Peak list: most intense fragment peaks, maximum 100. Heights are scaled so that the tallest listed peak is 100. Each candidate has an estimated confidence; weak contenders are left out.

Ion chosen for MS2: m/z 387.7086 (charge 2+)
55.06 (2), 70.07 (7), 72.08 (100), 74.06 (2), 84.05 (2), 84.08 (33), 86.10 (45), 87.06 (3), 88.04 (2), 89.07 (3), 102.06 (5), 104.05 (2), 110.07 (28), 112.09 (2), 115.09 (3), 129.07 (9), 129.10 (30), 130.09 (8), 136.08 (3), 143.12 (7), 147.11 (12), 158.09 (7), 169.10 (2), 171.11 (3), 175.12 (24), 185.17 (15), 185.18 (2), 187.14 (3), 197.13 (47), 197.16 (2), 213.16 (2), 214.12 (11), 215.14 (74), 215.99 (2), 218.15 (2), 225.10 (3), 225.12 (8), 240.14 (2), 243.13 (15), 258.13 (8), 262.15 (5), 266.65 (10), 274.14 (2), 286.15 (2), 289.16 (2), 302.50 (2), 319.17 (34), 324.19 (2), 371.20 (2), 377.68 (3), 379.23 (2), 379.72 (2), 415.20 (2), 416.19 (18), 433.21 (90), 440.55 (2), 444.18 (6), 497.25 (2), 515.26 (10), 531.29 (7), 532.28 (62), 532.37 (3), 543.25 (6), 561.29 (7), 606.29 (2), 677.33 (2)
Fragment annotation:
mz,ion
72.08,immonium V
84.05,immonium E-H2O
86.10,immonium L/I
87.06,immonium N
102.06,a1+
112.09,immonium R-NH3
158.09,y1-NH3+
175.12,y1+
185.17,internal IV-CO
213.16,internal IV
214.12,internal VN
215.14,a2+
225.12,b2-H2O+
243.13,b2+
258.13,y5-NH3++
262.15,y2+
266.65,y5++
319.17,y3+
324.19,b3-H2O+
416.19,y4-NH3+
433.21,y4+
515.26,y5-NH3+
532.28,y5+
Best hit: EIVNGSR, 99%
Theoretical neutral mass: 773.4032 Da
Precursor mass error: -0.7 ppm
Order not fixed by the main ion series: E1-I2

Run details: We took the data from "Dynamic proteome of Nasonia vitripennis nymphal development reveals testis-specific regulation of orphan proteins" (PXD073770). Sample origin: Nasonia vitripennis. Proteolysis was carried out with trypsin. Note that the instrument was Q Exactive HF.